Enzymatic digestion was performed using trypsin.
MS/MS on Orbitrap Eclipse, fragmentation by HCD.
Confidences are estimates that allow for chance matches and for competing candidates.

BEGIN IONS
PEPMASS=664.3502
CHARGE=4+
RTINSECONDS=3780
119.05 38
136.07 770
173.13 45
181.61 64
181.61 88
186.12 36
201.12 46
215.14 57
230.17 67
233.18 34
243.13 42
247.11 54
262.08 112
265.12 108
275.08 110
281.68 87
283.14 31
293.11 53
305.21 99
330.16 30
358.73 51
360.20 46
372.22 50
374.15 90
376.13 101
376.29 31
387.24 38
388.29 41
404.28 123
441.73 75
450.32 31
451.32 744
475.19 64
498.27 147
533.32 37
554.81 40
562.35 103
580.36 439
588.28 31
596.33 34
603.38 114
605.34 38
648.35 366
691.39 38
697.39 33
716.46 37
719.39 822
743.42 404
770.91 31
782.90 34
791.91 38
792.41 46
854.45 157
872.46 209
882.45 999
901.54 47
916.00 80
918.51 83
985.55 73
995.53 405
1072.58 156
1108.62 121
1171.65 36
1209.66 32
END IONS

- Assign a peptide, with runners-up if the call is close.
  [TMTpro]-VEDAYILTC[Carbamidomethyl]NVSLEYEK[TMTpro] (confidence 99%)

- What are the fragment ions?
  m/z 451.32: y1
m/z 580.36: y2
m/z 743.42: y3
m/z 372.22: y3++
m/z 872.46: y4
m/z 985.55: y5
m/z 1072.58: y6
m/z 1171.65: y7
m/z 404.28: b1
m/z 533.32: b2
m/z 648.35: b3
m/z 719.39: b4
m/z 882.45: b5
m/z 995.53: b6
m/z 1108.62: b7
m/z 1209.66: b8
m/z 562.35: y2-H2O
m/z 281.68: y2-H2O++
m/z 854.45: y4-H2O
m/z 376.29: a1
m/z 691.39: a4
m/z 173.13: int. SL-CO
m/z 201.12: int. SL
m/z 215.14: int. LT
m/z 243.13: int. LE
m/z 262.08: int. TC[Carbamidomethyl]
m/z 265.12: int. EY-CO
m/z 275.08: int. C[Carbamidomethyl]N
m/z 293.11: int. EY
m/z 330.16: int. SLE
m/z 374.15: int. C[Carbamidomethyl]NV
m/z 376.13: int. TC[Carbamidomethyl]N
m/z 475.19: int. TC[Carbamidomethyl]NV
m/z 136.07: Imm-Y
m/z 305.21: whole tag

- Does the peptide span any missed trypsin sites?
  Missed sites: 0.

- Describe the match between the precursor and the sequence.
  Using the theoretical m/z of 664.3524, one obtains an error of -3.4 ppm.

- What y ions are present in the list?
  y1, y2, y3, y4, y5, y6 and y7.

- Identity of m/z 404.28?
  The peak at m/z 404.28 comes from b1, that is, the first residue (V), charge 1+.